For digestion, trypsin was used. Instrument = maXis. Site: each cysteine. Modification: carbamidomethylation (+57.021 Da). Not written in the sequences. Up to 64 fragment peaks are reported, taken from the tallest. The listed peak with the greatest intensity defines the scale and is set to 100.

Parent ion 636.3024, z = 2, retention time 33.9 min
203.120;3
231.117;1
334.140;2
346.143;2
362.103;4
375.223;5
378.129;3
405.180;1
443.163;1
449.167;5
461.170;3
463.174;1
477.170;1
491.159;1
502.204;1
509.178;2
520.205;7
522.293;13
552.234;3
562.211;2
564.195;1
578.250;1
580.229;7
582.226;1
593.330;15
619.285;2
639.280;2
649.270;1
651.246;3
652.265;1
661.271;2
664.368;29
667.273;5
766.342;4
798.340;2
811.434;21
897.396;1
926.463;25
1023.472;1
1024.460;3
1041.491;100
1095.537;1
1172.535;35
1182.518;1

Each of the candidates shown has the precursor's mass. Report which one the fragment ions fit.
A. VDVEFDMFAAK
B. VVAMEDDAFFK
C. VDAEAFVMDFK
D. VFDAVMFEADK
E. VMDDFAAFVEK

Best fit: E
b and y ions matched: 1 for A, 1 for B, 1 for C, 1 for D and 11 for E.

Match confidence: firm
Annotation: 203.120 a2, 231.117 b2, 334.140 internal DFA, 346.143 b3, 362.103 internal MDD, 375.223 y3, 378.129 internal DDF, 405.180 internal DFAA, 443.163 b4-H2O, 449.167 internal DDFA, 461.170 b4, 522.293 y4, 578.250 y10-NH3 2+, 593.330 y5, 661.271 b6-H2O, 664.368 y6, 811.434 y7, 926.463 y8, 1023.472 y9-H2O, 1024.460 y9-NH3, 1041.491 y9, 1172.535 y10